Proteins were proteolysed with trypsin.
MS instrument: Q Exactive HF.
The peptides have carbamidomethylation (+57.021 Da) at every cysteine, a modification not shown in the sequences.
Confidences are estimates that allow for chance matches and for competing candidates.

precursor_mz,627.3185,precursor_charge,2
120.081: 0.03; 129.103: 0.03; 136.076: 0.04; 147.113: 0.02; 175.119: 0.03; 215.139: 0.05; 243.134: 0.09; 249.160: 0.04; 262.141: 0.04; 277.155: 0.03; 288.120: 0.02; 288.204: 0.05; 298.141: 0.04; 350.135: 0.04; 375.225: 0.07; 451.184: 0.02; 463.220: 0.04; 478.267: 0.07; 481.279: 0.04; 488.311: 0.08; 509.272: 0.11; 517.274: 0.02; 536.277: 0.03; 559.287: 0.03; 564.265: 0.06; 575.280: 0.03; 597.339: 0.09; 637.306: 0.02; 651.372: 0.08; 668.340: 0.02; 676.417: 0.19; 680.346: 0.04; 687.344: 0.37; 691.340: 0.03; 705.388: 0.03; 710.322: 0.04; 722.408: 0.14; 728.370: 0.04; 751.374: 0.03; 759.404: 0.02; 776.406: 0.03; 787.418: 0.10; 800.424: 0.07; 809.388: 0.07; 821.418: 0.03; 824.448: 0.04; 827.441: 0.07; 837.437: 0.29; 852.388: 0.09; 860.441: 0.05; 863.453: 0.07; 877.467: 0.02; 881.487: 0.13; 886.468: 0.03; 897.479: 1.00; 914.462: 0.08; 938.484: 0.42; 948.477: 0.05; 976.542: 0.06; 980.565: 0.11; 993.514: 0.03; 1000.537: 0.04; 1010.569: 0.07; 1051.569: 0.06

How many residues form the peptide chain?
The peptide is 11 residues long.

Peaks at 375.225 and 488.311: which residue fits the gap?
Gap: 113.086 | Match: leucine or isoleucine (L/I) | Residue mass: 113.084

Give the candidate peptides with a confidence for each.
DSLTDAYLLDK
Confidence: 99%

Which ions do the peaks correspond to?
y1-H2O at 129.103, immonium Y at 136.076, y1 at 147.113, y2 at 262.141, int. TDA at 288.120, b3-H2O at 298.141, int. DAY at 350.135, y3 at 375.225, int. TDAY at 451.184, int. DAYL at 463.220, y4 at 488.311, y5 at 651.372, y6-NH3 at 705.388, y6 at 722.408, y7 at 837.437, y8 at 938.484, y9 at 1051.569
Probable second peptide in the scan: IEIPLPNETAR [z=2] - y1 at 175.119, b2 at 243.134, y6 at 687.344, y7 at 800.424, y8 at 897.479, y9 at 1010.569